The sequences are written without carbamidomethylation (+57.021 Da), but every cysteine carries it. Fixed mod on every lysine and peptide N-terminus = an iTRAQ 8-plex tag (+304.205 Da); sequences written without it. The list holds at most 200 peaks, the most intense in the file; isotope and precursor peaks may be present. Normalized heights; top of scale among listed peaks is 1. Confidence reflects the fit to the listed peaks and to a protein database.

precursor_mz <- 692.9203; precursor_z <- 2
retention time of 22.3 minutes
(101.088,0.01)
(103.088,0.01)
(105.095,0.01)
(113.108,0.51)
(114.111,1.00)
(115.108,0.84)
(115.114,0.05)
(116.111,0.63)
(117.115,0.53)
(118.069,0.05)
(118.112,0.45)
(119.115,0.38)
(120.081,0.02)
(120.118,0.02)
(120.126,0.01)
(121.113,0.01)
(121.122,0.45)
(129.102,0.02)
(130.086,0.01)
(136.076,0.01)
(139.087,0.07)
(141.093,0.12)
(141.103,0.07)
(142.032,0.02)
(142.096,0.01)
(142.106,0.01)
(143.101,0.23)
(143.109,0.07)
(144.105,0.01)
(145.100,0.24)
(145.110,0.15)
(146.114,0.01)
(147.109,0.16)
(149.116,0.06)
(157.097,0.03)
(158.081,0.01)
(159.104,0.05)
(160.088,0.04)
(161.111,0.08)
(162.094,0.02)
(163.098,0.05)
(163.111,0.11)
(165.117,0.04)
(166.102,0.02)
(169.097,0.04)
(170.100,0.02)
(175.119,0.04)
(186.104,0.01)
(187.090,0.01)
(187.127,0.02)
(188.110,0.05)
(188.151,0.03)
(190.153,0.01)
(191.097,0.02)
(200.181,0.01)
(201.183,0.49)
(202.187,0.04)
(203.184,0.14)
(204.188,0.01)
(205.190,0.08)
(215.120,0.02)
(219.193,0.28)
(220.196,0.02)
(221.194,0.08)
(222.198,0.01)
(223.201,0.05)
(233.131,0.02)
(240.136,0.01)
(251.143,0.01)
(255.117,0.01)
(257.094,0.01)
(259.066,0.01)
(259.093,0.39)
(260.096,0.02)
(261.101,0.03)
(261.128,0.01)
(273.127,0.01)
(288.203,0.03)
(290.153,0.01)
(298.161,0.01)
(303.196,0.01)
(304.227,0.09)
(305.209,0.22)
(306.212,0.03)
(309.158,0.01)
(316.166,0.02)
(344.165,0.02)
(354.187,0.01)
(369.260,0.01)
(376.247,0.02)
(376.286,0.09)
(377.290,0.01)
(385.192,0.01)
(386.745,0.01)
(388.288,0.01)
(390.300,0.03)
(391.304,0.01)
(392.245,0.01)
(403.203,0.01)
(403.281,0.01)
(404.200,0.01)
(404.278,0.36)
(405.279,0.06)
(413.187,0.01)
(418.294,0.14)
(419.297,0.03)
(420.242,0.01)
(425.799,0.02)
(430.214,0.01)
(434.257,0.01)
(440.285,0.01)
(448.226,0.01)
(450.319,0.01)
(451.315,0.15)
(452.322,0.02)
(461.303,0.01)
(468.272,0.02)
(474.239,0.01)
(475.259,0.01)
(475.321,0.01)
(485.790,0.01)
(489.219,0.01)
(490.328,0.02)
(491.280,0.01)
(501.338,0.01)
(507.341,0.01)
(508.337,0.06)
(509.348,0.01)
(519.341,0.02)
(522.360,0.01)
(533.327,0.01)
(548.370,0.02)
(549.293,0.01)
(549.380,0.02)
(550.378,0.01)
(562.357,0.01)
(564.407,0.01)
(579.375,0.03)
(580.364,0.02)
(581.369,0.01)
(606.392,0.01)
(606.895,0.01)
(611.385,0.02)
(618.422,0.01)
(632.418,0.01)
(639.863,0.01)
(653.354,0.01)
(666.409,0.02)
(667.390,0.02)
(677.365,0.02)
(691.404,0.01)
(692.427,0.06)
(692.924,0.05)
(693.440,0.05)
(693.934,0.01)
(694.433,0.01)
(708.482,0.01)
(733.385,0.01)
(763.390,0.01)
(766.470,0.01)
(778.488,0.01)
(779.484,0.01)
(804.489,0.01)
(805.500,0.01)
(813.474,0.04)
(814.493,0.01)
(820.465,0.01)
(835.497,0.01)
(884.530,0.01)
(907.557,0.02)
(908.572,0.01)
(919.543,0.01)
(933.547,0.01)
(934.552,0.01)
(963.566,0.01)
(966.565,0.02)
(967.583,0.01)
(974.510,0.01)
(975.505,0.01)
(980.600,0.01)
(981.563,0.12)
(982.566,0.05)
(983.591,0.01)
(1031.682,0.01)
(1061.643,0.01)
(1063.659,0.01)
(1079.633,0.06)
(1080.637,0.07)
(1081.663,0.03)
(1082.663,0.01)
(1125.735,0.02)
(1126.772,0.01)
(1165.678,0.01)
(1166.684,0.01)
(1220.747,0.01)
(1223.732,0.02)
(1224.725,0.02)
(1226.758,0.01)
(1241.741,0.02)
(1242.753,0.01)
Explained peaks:
* 114.111 = reporter
* 115.108 = reporter
* 116.111 = reporter
* 117.115 = reporter
* 113.108 = reporter
* 118.112 = reporter
* 121.122 = reporter
* 119.115 = reporter
* 404.278 = b1
* 305.209 = cleaved tag
* 451.315 = y1
* 981.563 = y7
* 376.286 = a1
* 508.337 = y2
* 405.279 = b1 13C
* 982.566 = y7 13C
* 115.114 = reporter
* 692.924 = p²⁺
* 813.474 = y5
* 579.375 = y3
* 306.212 = cleaved tag 13C
* 666.409 = y4
* 452.322 = y1 13C
* 120.118 = reporter
* 490.328 = y2-H2O
* 491.280 = y7²⁺
* 501.338 = b2
* 377.290 = a1 13C
* 121.113 = reporter
First choice: VPAFSAGK (very high, 99%)
Modifications: only the fixed ones
Formula: C50[13C]14H105N15[15N]2O16
Theoretical neutral mass: 1383.8336 Da
Backbone bonds with an ion: 7 of 7
Protein's organism: Microcystis aeruginosa
Order taken from the database: none

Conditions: The biological material was derived from Microcystis aeruginosa. The sample: strain: FACHB-905; material: cells; medium: BG-11 with varied phosphorus; time: 7 days; mixed conditions: phosphorus 5.4 mg/L (2 replicates), 0.054 mg/L (3 replicates), 0 mg/L (3 replicates); fraction: SCX fraction 7. Protease for the digest: trypsin. Acquisition details: instrument Q Exactive HF, fragmentation HCD.